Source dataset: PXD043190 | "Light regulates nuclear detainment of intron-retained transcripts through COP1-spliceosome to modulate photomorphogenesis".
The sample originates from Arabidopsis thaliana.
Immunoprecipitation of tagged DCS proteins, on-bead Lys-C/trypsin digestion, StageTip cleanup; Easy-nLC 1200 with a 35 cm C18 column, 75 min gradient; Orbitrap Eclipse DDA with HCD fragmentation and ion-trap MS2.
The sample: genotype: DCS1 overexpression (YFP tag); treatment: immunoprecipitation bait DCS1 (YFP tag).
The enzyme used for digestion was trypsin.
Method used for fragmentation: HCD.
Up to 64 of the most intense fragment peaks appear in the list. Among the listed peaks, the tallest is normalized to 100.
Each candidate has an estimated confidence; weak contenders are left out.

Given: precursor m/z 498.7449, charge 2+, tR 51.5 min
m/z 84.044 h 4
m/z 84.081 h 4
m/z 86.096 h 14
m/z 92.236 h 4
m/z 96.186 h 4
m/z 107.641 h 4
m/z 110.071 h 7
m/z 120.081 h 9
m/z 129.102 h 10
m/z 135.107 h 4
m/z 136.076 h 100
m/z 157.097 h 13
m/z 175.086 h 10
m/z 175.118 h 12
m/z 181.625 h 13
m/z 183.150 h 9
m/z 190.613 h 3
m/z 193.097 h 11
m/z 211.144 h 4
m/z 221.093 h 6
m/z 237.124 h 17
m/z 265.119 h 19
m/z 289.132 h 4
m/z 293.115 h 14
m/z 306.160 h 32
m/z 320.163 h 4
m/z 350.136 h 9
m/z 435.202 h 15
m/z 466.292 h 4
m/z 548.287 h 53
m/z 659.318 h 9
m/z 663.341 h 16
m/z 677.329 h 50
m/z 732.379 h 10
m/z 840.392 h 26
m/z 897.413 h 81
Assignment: VGYEIEMR
P(correct): 0.99
Alternatives: n/a
Mods: none; Formula: C43H69N11O14S; Share of listed intensity explained: 80%; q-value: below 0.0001; Precursor neutral mass: 995.475 Da; Residues the ladder does not order: none
Peaks accounted for:
ion	m/z
imm(E-H2O)	84.044
imm(L/I)	86.096
a2+	129.102
imm(Y)	136.076
b2+	157.097
y1+	175.118
internal GY-CO	193.097
internal GY	221.093
internal YE-CO	265.119
y2-NH3+	289.132
internal YE	293.115
y2+	306.160
b3+	320.163
internal GYE	350.136
y3+	435.202
y4+	548.287
y5-H2O+	659.318
y5+	677.329
y6+	840.392
y7+	897.413